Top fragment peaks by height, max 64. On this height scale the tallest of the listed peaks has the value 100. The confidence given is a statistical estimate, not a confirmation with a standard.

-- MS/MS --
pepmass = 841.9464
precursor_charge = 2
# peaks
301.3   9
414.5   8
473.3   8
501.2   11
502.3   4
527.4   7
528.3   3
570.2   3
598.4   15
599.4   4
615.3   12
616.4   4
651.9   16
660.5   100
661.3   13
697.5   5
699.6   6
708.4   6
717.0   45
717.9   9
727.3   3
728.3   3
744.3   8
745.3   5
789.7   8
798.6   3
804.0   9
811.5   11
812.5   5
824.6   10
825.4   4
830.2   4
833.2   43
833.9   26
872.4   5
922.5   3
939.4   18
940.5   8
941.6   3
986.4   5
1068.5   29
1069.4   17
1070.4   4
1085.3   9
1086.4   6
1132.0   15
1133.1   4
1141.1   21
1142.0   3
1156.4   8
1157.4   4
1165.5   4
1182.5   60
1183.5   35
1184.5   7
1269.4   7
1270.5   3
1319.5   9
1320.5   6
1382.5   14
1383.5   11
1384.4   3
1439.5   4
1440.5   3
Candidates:
#1 SYLHNEQNVALLGPK	99%
Modified residues: none
Molecular formula: C75H119N21O23
Monoisotopic mass: 1681.8788 Da
Cleavages seen: 12 of 14
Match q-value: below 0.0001
From protein: NADH-ubiquinone oxidoreductase 75 kDa subunit, mitochondrial (BEMITA_LOCUS10417, A0A9P0AHB5)
Protein positions: 426-440
Species: Bemisia tabaci
Observed mass: 1681.878 Da
Order taken from the database: S1-Y2, P14-K15
Peak annotations: 301.3 [y3], 501.2 [b4], 502.3 [b4+i], 527.4 [y5], 528.3 [y5+i], 598.4 [y6], 599.4 [y6+i], 615.3 [b5], 616.4 [b5+i], 660.5 [y12²⁺], 697.5 [y7], 717.0 [y13²⁺], 727.3 [b6-NH3], 744.3 [b6], 745.3 [b6+i], 811.5 [y8], 812.5 [y8+i], 833.2 [p-H2O²⁺], 872.4 [b7], 922.5 [y9-NH3], 939.4 [y9], 940.5 [y9+i], 986.4 [b8], 1068.5 [y10], 1069.4 [y10+i], 1085.3 [b9], 1086.4 [b9+i], 1156.4 [b10], 1157.4 [b10+i], 1165.5 [y11-NH3], 1182.5 [y11], 1183.5 [y11+i], 1269.4 [b11], 1270.5 [b11+i], 1319.5 [y12], 1320.5 [y12+i], 1382.5 [b12], 1383.5 [b12+i], 1439.5 [b13], 1440.5 [b13+i]

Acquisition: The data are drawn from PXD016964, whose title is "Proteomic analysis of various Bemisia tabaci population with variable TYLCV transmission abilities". Source organism: Bemisia tabaci. Conditions of this sample: material: whole adult insects; medium: cotton seedlings. Proteins were cut into peptides with trypsin. MS instrument: LTQ Orbitrap Velos. Expect fragment mass errors of up to 0.5 m/z.